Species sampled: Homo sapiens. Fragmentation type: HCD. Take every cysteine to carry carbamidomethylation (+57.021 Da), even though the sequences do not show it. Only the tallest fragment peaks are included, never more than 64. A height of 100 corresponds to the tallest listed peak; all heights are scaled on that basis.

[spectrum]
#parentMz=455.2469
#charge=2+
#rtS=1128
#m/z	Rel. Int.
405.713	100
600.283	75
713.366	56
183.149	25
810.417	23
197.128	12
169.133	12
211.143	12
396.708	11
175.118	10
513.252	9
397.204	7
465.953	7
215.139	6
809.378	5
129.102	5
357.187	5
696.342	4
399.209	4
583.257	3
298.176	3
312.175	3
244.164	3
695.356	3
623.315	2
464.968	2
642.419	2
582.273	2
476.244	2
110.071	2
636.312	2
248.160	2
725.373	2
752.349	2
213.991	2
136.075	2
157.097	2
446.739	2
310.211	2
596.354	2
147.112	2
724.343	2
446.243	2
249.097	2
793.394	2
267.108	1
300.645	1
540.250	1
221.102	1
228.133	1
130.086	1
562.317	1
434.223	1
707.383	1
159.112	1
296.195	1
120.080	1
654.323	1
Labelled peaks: 175.118 -> y1; 312.175 -> y2; 399.209 -> y3; 513.252 -> y4; 600.283 -> y5; 300.645 -> y5^2; 713.366 -> y6; 357.187 -> y6^2; 810.417 -> y7; 405.713 -> y7^2; 197.128 -> b2; 310.211 -> b3; 582.273 -> y5-H2O; 583.257 -> y5-NH3; 695.356 -> y6-H2O; 696.342 -> y6-NH3; 793.394 -> y7-NH3; 396.708 -> y7-H2O^2; 397.204 -> y7-NH3^2; 169.133 -> a2; 446.243 -> precursor-H2O^2; 183.149 -> int. PL-CO; 211.143 -> int. PL; 298.176 -> int. PLS; 636.312 -> int. PLSNSH; 110.071 -> imm H
Top hit: VPLSNSHR, 99%
Formula: C38H64N14O12 | Theoretical neutral mass: 908.4828 Da | Protein: GA-binding protein subunit beta-2 (GABPB2, Q8TAK5) | Protein's organism: Homo sapiens | Neutral mass: 908.479 Da | Stretches of unproven order: none